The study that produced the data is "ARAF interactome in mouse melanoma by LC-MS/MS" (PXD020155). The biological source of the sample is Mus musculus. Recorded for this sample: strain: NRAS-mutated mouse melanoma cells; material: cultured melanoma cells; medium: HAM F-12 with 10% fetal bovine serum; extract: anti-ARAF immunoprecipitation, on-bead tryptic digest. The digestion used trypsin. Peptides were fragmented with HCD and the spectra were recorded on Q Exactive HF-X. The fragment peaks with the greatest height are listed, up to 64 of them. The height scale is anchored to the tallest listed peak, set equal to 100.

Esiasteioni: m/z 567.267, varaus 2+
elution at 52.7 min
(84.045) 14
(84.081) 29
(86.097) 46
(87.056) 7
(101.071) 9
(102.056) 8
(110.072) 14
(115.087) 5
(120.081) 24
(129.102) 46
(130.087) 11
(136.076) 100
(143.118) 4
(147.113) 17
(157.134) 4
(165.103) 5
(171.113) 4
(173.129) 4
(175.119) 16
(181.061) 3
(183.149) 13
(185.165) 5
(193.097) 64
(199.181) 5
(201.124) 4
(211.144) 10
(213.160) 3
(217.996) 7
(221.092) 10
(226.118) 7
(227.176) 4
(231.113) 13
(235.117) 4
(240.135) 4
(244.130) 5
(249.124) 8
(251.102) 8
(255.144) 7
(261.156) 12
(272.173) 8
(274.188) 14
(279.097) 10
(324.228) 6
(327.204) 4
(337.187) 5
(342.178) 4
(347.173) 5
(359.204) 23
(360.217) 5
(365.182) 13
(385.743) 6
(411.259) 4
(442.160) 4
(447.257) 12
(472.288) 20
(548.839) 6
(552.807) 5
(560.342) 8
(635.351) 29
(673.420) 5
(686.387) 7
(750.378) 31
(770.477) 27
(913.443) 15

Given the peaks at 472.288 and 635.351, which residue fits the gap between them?
The two peaks differ by 163.063; this matches tyrosine (Y), residue mass 163.063.

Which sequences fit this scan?
#1 GYYDYISPR	0.99

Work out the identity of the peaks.
86.097 -> immonium L/I, 136.076 -> immonium Y, 173.129 -> internal IS-CO, 175.119 -> y1, 193.097 -> a2, 201.124 -> internal IS, 221.092 -> b2, 251.102 -> internal YD-CO, 255.144 -> y2-NH3, 272.173 -> y2, 279.097 -> internal YD, 342.178 -> y3-NH3, 359.204 -> y3, 442.160 -> internal YYD, 472.288 -> y4, 635.351 -> y5, 750.378 -> y6, 913.443 -> y7

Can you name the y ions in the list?
y1, y2, y3, y4, y5, y6 and y7.

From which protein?
2-oxoglutarate dehydrogenase-like, mitochondrial (Ogdhl, E9Q7L0), residues 969 to 977.

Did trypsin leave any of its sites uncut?
None present.